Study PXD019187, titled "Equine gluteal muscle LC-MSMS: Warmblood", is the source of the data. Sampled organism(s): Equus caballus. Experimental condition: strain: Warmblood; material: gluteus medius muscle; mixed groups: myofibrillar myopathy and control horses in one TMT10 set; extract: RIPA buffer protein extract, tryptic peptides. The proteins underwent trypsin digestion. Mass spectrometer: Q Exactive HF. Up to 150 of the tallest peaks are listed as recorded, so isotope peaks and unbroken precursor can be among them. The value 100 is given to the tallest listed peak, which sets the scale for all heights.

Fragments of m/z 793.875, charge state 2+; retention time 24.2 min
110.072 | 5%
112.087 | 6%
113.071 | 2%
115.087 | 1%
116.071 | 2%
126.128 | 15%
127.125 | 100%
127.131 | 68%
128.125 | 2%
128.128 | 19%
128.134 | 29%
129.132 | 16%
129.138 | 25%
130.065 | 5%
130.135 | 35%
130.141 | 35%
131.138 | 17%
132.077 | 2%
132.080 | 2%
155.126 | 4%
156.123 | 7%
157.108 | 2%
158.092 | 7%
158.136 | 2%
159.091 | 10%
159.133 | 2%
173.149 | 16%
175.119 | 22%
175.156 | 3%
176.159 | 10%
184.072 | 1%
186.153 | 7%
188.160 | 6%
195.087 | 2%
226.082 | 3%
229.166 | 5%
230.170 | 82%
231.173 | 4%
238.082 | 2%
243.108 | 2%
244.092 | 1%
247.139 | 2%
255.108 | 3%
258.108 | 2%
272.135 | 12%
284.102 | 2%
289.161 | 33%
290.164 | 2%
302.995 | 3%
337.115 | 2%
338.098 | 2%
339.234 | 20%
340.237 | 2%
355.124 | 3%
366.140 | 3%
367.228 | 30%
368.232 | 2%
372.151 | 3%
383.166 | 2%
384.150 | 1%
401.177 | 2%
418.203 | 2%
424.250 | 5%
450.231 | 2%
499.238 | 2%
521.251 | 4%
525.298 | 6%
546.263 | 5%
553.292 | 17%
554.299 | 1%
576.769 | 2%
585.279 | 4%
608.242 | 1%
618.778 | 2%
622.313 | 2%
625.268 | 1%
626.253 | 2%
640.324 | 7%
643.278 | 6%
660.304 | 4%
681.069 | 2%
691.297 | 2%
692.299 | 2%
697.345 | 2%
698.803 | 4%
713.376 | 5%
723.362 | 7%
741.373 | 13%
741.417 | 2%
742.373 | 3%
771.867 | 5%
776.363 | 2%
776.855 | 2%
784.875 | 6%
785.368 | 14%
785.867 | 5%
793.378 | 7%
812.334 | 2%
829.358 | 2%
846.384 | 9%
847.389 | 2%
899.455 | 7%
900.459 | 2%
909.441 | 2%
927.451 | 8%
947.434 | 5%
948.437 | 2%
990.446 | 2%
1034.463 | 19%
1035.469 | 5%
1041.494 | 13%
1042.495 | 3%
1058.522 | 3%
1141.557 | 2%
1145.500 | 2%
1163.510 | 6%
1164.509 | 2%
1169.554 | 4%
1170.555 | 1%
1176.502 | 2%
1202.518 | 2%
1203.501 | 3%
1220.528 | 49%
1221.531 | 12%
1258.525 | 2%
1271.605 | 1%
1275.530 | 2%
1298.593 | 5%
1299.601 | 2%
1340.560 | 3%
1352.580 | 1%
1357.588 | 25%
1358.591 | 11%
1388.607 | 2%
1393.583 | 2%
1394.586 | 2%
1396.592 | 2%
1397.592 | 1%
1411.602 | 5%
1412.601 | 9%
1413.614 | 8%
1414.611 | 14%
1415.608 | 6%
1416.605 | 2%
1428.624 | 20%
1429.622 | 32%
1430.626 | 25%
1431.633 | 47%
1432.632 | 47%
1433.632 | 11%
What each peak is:
110.072	imm. H
112.087	imm. R-NH3
126.128	reporter ion
127.125	reporter ion
127.131	reporter ion
128.125	reporter ion
128.128	reporter ion
128.134	reporter ion
129.132	reporter ion
129.138	reporter ion
130.135	reporter ion
130.141	reporter ion
131.138	reporter ion
157.108	y1-H2O
158.092	y1-NH3
159.091	imm. W
175.119	y1
226.082	int. EN-H2O
230.170	tag ion
231.173	tag ion 13C
243.108	int. NQ
244.092	int. EN
258.108	int. QE
272.135	y2-NH3
289.161	y2
290.164	y2 13C
339.234	a1
340.237	a1 13C
367.228	b1
368.232	b1 13C
372.151	int. NQE
401.177	y3-NH3
418.203	y3
424.250	b2
521.251	b7²⁺
525.298	a3
546.263	y4
553.292	b3
554.299	b3 13C
576.769	b8-NH3²⁺
585.279	b8²⁺
622.313	b4-H2O
640.324	b4
643.278	y5-NH3
660.304	y5
713.376	a5
723.362	b5-H2O
741.373	b5
742.373	b5 13C
784.875	parent-H2O²⁺
785.368	parent-NH3²⁺
785.867	parent-NH3²⁺ 13C
829.358	y6-NH3
846.384	y6
847.389	y6 13C
899.455	a6
900.459	a6 13C
909.441	b6-H2O
927.451	b6
947.434	y7
948.437	y7 13C
1034.463	y8
1035.469	y8 13C
1041.494	b7
1042.495	b7 13C
1141.557	a8
1145.500	y9-H2O
1163.510	y9
1164.509	y9 13C
1169.554	b8
1170.555	b8 13C
1202.518	y10-H2O
1203.501	y10-NH3
1220.528	y10
1221.531	y10 13C
1298.593	b9
1299.601	b9 13C
Best candidate: [+229.1629]-HGESTWNQENR
Match probability: 99%
Mods: a TMT 6/10/11-plex tag on the N-terminus | Elemental formula: C63[13C]4H100N21[15N]O23 | Monoisotopic mass: 1585.7436 Da | Bonds covered: 10 of 10 | From protein: Phosphoglycerate mutase (PGAM2, A0A9L0TKB5)